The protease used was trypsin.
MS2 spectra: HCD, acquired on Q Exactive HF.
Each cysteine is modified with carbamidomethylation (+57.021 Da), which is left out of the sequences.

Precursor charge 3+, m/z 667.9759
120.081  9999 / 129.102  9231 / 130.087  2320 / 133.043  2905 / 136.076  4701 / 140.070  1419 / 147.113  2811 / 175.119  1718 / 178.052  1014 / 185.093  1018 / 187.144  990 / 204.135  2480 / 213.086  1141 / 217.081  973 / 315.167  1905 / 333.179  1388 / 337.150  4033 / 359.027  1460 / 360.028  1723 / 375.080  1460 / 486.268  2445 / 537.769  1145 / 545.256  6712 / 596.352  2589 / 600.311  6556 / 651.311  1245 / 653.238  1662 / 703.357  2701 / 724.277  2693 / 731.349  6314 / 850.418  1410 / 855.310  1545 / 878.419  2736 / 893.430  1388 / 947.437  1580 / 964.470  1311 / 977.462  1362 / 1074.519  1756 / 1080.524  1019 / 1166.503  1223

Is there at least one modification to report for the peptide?
None to report.

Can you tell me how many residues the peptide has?
Its length is 17 residues.

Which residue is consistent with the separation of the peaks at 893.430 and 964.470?
gap=71.040; residue=alanine (A); residue mass=71.037

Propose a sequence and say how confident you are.
- RITDNMFCAGYKPDEGK (0.99)

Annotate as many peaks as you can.
m/z 120.081: immonium F
m/z 129.102: y1-H2O
m/z 130.087: y1-NH3
m/z 133.043: immonium C(cam)
m/z 136.076: immonium Y
m/z 147.113: y1
m/z 185.093: int. PD-CO
m/z 204.135: y2
m/z 213.086: int. PD
m/z 217.081: int. TD
m/z 315.167: y3-H2O
m/z 333.179: y3
m/z 486.268: b4
m/z 545.256: y5
m/z 600.311: b5
m/z 703.357: a6
m/z 731.349: b6
m/z 850.418: a7
m/z 878.419: b7
m/z 893.430: y8
m/z 947.437: y9-NH3
m/z 964.470: y9
m/z 1166.503: b10